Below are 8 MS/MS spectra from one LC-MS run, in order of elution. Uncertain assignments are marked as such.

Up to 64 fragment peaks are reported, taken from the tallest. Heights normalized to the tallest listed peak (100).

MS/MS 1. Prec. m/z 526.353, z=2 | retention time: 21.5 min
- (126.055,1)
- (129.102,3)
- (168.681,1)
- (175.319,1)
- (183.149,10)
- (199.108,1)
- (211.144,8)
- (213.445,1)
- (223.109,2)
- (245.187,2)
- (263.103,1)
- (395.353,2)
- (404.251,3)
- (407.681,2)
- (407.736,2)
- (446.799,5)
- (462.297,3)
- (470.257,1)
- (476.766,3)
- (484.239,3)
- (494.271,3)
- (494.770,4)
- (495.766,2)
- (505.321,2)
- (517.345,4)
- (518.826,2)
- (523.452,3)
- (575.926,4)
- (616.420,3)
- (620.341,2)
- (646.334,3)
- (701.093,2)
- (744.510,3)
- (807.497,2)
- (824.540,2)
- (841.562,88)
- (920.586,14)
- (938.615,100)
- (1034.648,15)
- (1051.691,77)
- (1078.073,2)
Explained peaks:
* 183.149 = a2
* 211.144 = b2
* 245.187 = y2
* 517.345 = precursor-H2O^2
* 616.420 = y5
* 744.510 = y6
* 824.540 = y7-NH3
* 841.562 = y7
* 920.586 = b8
* 938.615 = y8
Assignment: LPPKKRSIL
Match probability: 0.95

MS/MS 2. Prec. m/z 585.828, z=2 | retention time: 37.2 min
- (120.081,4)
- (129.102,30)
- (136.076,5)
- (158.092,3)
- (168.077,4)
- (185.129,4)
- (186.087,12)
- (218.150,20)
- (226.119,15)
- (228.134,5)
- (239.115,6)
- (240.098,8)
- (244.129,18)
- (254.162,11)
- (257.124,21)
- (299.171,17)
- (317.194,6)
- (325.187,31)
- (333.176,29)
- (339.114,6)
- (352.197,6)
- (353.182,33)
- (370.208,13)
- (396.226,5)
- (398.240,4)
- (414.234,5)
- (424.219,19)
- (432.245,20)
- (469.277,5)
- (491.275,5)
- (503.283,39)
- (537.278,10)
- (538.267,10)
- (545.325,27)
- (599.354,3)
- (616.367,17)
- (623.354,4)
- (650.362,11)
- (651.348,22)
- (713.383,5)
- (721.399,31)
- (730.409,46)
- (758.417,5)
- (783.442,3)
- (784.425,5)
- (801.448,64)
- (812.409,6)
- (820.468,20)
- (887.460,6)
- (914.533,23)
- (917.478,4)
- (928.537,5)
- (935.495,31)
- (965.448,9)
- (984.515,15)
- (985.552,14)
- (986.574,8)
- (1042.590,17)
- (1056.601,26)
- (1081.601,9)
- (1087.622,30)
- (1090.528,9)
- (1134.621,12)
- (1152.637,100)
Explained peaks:
* 158.092 = a2
* 168.077 = b2-H2O
* 185.129 = int. AL
* 186.087 = b2
* 218.150 = y2
* 228.134 = int. NI
* 239.115 = b3-H2O
* 240.098 = b3-NH3
* 244.129 = int. DK
* 257.124 = b3
* 299.171 = int. LAN
* 333.176 = y3
* 352.197 = b4-H2O
* 353.182 = b4-NH3
* 370.208 = b4
* 398.240 = int. NIAV
* 414.234 = y4-H2O
* 424.219 = b5-NH3
* 432.245 = y4
* 503.283 = y5
* 537.278 = b6-H2O
* 538.267 = b6-NH3
* 616.367 = y6
* 650.362 = b7-H2O
* 651.348 = b7-NH3
* 713.383 = y7-NH3
* 721.399 = b8-H2O
* 730.409 = y7
* 783.442 = y8-H2O
* 784.425 = y8-NH3
* 801.448 = y8
* 820.468 = b9-H2O
* 914.533 = y9
* 935.495 = b10-H2O
* 1042.590 = y11
* 1081.601 = b11
Assignment: QGALANIAVDKA
Match probability: 0.99

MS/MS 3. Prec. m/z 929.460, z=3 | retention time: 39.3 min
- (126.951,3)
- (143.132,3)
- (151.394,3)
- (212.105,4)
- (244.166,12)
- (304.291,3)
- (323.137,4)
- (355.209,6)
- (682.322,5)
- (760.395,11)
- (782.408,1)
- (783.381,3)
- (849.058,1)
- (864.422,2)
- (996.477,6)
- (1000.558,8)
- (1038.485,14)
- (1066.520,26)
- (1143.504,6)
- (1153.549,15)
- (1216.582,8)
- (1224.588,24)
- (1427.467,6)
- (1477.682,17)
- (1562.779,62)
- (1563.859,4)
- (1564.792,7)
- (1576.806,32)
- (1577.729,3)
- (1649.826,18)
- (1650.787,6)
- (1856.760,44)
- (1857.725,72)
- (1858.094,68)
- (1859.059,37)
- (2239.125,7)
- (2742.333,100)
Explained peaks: -
Assignment: no reliable match

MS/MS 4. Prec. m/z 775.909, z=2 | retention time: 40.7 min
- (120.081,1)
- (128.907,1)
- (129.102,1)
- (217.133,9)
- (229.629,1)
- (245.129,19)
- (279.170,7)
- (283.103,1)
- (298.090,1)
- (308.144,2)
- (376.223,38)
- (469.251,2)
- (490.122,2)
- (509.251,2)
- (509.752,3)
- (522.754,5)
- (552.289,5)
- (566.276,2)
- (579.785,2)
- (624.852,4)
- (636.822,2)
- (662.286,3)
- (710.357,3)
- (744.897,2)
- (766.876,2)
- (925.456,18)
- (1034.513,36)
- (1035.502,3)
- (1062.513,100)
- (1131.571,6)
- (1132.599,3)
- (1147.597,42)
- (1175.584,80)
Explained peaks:
* 120.081 = F immonium
* 217.133 = int. PF-CO
* 245.129 = int. PF
* 279.170 = y2
* 376.223 = y3
* 469.251 = b4
* 522.754 = b10-H2O^2
* 579.785 = b11-NH3^2
* 636.822 = b12^2
* 710.357 = b7
* 925.456 = b9
* 1034.513 = a10
* 1062.513 = b10
* 1147.597 = a11
* 1175.584 = b11
Assignment: TPRNPGSTNHIPFL
Match probability: 0.90

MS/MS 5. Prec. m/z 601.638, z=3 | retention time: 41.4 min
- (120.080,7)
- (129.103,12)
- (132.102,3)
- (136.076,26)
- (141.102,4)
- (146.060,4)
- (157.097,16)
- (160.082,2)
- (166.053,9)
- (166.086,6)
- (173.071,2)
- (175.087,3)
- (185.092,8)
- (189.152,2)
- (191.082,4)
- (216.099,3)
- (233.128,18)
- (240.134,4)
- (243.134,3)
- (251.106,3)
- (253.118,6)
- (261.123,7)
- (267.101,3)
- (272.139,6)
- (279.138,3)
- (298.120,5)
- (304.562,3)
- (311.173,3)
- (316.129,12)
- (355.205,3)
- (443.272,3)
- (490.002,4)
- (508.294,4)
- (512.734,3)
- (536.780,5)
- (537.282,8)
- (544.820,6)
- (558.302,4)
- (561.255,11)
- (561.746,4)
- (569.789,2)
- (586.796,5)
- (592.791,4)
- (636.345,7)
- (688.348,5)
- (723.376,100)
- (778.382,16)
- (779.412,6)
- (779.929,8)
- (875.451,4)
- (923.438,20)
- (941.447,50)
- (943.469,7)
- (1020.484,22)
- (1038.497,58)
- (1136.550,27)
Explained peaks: -
Assignment: not identified

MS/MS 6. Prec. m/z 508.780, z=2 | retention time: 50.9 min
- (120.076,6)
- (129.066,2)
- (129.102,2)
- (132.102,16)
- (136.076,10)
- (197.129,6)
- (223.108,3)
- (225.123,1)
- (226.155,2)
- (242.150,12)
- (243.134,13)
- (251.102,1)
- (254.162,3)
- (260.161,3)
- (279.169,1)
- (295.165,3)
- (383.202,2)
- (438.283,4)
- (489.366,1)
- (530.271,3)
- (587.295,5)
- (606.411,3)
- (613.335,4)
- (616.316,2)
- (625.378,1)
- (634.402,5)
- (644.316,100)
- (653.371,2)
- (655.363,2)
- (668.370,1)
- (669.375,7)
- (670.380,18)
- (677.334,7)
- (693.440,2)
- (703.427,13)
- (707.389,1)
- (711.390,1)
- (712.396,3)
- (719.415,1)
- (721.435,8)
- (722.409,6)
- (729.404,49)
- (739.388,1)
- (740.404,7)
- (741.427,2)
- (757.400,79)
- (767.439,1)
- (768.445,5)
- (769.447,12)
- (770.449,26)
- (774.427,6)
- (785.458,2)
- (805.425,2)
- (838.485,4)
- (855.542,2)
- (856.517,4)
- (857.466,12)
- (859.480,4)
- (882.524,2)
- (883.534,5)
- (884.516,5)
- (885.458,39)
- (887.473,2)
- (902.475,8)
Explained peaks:
* 132.102 = y1
* 242.150 = y2-H2O
* 243.134 = y2-NH3
* 254.162 = b2
* 260.161 = y2
* 383.202 = b3
* 530.271 = b4
* 587.295 = b5
* 644.316 = b6
* 729.404 = a7
* 739.388 = b7-H2O
* 757.400 = b7
* 857.466 = a8
* 885.458 = b8
Assignment: RPEFGGLQL
Match probability: 0.98

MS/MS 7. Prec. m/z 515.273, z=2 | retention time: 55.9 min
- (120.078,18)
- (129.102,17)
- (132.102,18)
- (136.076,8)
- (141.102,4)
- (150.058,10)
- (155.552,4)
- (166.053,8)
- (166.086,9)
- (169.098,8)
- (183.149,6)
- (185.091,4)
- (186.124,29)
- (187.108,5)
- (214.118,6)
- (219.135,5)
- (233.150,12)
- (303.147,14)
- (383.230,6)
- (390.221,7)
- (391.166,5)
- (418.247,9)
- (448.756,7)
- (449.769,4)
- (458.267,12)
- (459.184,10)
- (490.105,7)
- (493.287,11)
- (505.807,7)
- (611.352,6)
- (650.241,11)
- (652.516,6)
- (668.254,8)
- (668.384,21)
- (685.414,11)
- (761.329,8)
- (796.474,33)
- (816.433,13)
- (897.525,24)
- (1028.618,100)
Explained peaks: -
Assignment: unidentified

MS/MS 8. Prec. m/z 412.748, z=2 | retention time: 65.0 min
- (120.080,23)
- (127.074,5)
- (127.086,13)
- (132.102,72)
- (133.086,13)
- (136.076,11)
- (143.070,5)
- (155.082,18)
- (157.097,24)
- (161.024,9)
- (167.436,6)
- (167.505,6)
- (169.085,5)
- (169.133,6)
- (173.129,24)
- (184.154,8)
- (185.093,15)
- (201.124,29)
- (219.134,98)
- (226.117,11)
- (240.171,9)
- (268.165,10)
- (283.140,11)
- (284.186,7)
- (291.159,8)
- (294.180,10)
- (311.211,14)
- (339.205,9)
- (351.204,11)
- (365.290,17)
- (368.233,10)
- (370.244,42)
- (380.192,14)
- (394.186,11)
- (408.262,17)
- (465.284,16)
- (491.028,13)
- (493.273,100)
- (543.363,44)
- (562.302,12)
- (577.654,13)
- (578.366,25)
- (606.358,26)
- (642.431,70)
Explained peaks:
* 127.086 = a2
* 132.102 = y1
* 155.082 = b2
* 201.124 = y2-H2O
* 219.134 = y2
* 226.117 = b3
* 268.165 = int. GPI
* 283.140 = b4
* 380.192 = b5
* 465.284 = a6
* 493.273 = b6
* 578.366 = a7
* 606.358 = b7
Assignment: GPAGPILSL
Match probability: 0.85
Runners-up: GPGAPLISL (confidence 0.10)

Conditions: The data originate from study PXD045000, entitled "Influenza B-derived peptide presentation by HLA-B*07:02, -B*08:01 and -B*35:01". The sample was obtained from Homo sapiens. Conditions of this sample: strain: C1R.B*07:02; material: B-lymphoblastoid cells; genotype: transfected with HLA-B*07:02; treatment: uninfected; extract: HLA class I peptides immunopurified with W6/32 antibody; fraction: pool 4. The peptides went into the measurement without being digested by a protease. MS used: Q Exactive.